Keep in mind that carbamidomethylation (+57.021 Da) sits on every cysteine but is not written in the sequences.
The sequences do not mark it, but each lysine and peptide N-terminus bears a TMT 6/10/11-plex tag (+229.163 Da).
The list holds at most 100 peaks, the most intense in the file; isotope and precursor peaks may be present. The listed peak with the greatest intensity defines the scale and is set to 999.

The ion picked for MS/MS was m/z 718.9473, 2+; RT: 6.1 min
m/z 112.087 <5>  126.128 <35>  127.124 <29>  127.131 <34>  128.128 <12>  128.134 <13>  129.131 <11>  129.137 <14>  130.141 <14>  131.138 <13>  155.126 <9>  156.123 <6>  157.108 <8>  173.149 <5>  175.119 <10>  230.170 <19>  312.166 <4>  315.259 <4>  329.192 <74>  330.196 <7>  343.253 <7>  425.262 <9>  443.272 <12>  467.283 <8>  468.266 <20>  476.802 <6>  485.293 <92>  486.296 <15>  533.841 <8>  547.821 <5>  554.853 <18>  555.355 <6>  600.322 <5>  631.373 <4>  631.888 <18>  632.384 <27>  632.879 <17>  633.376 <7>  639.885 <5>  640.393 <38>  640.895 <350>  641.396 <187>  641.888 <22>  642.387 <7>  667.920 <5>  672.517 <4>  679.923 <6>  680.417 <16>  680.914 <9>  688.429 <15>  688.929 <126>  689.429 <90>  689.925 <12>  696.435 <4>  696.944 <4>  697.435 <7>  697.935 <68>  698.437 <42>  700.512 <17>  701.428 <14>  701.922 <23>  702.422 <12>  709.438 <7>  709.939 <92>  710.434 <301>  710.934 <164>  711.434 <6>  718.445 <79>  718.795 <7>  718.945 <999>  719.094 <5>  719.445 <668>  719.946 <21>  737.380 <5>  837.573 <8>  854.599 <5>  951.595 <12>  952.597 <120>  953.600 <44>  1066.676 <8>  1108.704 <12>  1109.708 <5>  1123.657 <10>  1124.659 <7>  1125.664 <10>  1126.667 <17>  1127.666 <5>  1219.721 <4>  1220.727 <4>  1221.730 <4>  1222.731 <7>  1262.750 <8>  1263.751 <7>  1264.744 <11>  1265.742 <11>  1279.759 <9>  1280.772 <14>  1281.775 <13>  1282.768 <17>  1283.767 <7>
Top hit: LKHDRPGR (99%)
Elemental formula: C57[13C]8H111N19[15N]2O15; Monoisotopic mass: 1435.8778 Da; Intensity explained: 68%; Bonds covered: 6 of 7; Protein match: Peptidyl-prolyl cis-trans isomerase (CTHT_0055370, G0SBZ8); Taxon: Chaetomium thermophilum; Precursor neutral mass: 1435.880 Da
What each peak is: [(175.119, "y(1)"), (329.192, "y(3)"), (485.293, "y(4)"), (600.322, "y(5)"), (737.380, "y(6)"), (547.821, "y(7)++"), (343.253, "b(1)"), (700.512, "b(2)"), (837.573, "b(3)"), (952.597, "b(4)"), (476.802, "b(4)++"), (1108.704, "b(5)"), (554.853, "b(5)++"), (631.888, "b(7)++"), (157.108, "y(1)-H2O"), (312.166, "y(3)-NH3"), (467.283, "y(4)-H2O"), (468.266, "y(4)-NH3"), (315.259, "a(1)"), (672.517, "a(2)"), (709.939, "prec-H2O++"), (710.434, "prec-NH3++"), (718.945, "prec++"), (112.087, "R-NH3 immonium"), (230.170, "whole tag"), (126.128, "tag reporter"), (127.124, "tag reporter"), (127.131, "tag reporter"), (128.128, "tag reporter"), (128.134, "tag reporter"), (129.131, "tag reporter"), (129.137, "tag reporter"), (130.141, "tag reporter"), (131.138, "tag reporter"), (330.196, "y(3) iso1"), (486.296, "y(4) iso1"), (555.355, "b(5)++ iso1"), (632.384, "b(7)++ iso1"), (710.934, "prec-NH3++ iso1"), (711.434, "prec-NH3++ iso2"), (719.445, "prec++ iso1"), (719.946, "prec++ iso2"), (953.600, "b(4) iso1"), (1109.708, "b(5) iso1")]

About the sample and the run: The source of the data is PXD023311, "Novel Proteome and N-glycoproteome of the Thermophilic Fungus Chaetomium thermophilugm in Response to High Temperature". The sample comes from Thermochaetoides thermophila. The enzyme used for digestion was trypsin. Run on Q Exactive Plus, fragmented with HCD.